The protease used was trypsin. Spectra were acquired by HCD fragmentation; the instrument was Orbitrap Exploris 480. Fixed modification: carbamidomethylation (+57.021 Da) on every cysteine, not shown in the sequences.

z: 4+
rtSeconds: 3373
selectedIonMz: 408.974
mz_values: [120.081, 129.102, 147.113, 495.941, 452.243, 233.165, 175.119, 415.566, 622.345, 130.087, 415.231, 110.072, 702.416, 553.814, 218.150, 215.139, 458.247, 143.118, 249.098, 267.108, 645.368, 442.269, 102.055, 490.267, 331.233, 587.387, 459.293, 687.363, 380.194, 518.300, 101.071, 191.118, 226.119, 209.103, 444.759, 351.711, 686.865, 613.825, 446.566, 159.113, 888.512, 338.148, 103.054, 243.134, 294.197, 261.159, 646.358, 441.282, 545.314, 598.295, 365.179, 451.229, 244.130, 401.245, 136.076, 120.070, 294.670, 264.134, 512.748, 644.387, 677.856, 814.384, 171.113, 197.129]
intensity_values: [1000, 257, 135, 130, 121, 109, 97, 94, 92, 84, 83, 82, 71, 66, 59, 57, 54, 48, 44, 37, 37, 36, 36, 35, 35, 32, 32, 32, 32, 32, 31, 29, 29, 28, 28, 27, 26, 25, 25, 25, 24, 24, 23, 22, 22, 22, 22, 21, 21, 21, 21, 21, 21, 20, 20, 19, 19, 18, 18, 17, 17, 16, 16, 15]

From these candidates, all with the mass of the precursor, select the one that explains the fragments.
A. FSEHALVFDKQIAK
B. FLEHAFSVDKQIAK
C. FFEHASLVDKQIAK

The answer is B. Matching b and y ions: 9 for A, 21 for B and 10 for C.

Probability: 99%
Explained peaks: 101.071 Q immonium; 102.055 E immonium; 110.072 H immonium; 120.081 F immonium; 129.102 y1-H2O; 130.087 y1-NH3; 147.113 y1; 209.103 internal HA; 215.139 internal LE-CO; 218.150 y2; 233.165 a2; 243.134 internal LE; 244.130 internal DK; 249.098 internal EH-H2O; 261.159 b2; 264.134 b4++; 267.108 internal EH; 294.197 y5++; 331.233 y3; 338.148 internal EHA; 351.711 y6++; 380.194 internal LEH; 401.245 y7++; 415.231 y11+++; 415.566 y11+++ 13C; 441.282 y4-H2O; 442.269 y4-NH3; 444.759 y8++; 451.229 internal LEHA; 458.247 y12+++; 459.293 y4; 495.941 y13+++; 518.300 y9++; 553.814 y10++; 587.387 y5; 598.295 b5; 613.825 y11-NH3++; 622.345 y11++; 677.856 y12-H2O++; 686.865 y12++; 687.363 y12++ 13C; 702.416 y6; 814.384 b7-H2O; 888.512 y8